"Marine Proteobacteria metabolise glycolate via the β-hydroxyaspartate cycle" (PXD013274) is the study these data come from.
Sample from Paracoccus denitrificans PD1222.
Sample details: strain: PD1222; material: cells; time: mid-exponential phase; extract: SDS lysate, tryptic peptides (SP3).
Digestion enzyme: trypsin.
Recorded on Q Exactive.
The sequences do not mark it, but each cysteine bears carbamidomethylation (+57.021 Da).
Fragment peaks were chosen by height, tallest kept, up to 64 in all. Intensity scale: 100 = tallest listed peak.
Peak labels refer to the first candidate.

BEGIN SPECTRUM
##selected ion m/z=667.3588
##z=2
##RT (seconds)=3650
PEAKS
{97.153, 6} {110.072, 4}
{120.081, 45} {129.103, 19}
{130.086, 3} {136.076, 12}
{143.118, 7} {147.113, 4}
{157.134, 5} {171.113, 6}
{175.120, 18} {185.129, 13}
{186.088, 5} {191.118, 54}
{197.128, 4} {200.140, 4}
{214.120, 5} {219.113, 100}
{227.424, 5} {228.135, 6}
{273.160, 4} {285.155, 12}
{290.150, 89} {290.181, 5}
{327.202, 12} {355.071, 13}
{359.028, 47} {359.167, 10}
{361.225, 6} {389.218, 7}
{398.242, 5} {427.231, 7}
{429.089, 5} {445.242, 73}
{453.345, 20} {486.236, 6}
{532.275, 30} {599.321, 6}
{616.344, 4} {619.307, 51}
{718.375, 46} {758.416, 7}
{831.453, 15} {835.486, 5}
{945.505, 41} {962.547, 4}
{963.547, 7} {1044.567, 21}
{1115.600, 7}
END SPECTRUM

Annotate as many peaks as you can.
147.113 → y1
445.242 → y5
532.275 → y6
619.307 → y7
718.375 → y8
831.453 → y9
945.505 → y10
1044.567 → y11
1115.600 → y12
219.113 → b2
290.150 → b3
389.218 → b4
616.344 → b6
129.103 → y1-H2O
130.086 → y1-NH3
273.160 → y3-H2O
427.231 → y5-H2O
486.236 → b5-NH3
599.321 → b6-NH3
191.118 → a2
361.225 → a4
143.118 → int AV-CO
171.113 → int AV
200.140 → int NL-CO
214.120 → int VN
228.135 → int NL
285.155 → int AVN
327.202 → int VNL
398.242 → int AVNL
120.081 → immonium F

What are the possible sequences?
AFAVNLVSSPGSGK (firm)

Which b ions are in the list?
b2, b3, b4 and b6.